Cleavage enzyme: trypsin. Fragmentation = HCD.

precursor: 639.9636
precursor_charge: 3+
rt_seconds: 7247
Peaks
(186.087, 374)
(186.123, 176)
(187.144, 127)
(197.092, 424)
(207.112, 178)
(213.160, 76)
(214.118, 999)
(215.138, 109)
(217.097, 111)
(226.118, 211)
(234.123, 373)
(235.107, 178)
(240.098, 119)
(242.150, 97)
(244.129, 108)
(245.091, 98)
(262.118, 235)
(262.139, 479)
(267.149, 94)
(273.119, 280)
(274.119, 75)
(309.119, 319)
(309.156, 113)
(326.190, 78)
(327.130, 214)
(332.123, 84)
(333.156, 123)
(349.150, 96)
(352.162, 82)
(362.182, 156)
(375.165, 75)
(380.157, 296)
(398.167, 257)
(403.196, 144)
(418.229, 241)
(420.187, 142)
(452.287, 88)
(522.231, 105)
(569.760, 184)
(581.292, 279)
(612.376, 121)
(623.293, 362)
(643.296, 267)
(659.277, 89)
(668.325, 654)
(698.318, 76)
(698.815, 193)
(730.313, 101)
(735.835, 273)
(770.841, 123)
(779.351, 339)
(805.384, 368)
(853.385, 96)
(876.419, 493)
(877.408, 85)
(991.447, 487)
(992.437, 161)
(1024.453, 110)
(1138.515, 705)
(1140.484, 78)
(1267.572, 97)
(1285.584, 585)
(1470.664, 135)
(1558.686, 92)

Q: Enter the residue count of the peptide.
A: A total of 17 residues.

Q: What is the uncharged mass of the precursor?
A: That works out to 1916.869 Da: (m/z − 1.00728) × 3.

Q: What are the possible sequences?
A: VNFSGQFFDAHSYGVDK
Reliability: very strong

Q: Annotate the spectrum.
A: 186.087 is GQ internal, 186.123 is a2, 197.092 is b2-NH3, 207.112 is FS-CO internal, 214.118 is b2, 217.097 is FS-H2O internal, 234.123 is NF-CO internal, 235.107 is FS internal, 244.129 is y2-H2O, 262.118 is NF internal, 262.139 is y2, 273.119 is SGQ internal, 333.156 is GQF internal, 349.150 is NFS internal, 403.196 is y7²⁺, 418.229 is y4, 420.187 is FSGQ internal, 569.760 is y10²⁺, 581.292 is y5, 643.296 is y11²⁺, 668.325 is y6, 698.318 is y12-H2O²⁺, 698.815 is y12-NH3²⁺, 735.835 is y13²⁺, 805.384 is y7, 876.419 is y8, 991.447 is y9, 1024.453 is b9-H2O, 1138.515 is y10, 1267.572 is y11-H2O, 1285.584 is y11, 1470.664 is y13

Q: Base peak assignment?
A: Assignment for m/z 214.118: b2, i.e. the first 2 residues (VN), charge 1+.

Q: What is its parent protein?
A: Serine hydroxymethyltransferase (glyA, Q8KC36), residues 131 to 147.